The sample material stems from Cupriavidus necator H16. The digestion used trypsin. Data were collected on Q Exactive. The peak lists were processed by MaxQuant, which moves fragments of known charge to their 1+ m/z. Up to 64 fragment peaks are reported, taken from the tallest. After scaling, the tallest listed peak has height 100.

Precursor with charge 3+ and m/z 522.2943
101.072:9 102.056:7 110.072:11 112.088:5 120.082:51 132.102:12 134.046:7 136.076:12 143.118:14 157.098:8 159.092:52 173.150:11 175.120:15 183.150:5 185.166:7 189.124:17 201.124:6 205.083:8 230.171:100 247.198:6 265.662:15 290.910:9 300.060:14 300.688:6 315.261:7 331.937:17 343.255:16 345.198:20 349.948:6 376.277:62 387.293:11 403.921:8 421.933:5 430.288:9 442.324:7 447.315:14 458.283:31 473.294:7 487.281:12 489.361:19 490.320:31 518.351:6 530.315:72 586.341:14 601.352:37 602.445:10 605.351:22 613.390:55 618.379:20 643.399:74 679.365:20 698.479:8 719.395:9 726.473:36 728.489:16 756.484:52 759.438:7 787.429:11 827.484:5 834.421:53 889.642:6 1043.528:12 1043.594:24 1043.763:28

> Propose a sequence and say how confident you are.
* [+229.1629]-DLFNDLQNK[+229.1629] (prob. 99%)

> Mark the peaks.
101.072: imm. Q
120.082: imm. F
230.171: tag ion
345.198: b1+
376.277: y1+
430.288: a2+
458.283: b2+
473.294: y2-NH3+
490.320: y2+
601.352: y3-NH3+
605.351: b3+
618.379: y3+
719.395: b4+
834.421: b5+

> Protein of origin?
Ubiquinone biosynthesis accessory factor UbiK (ubiK, Q0KEV2), residues 5 to 13.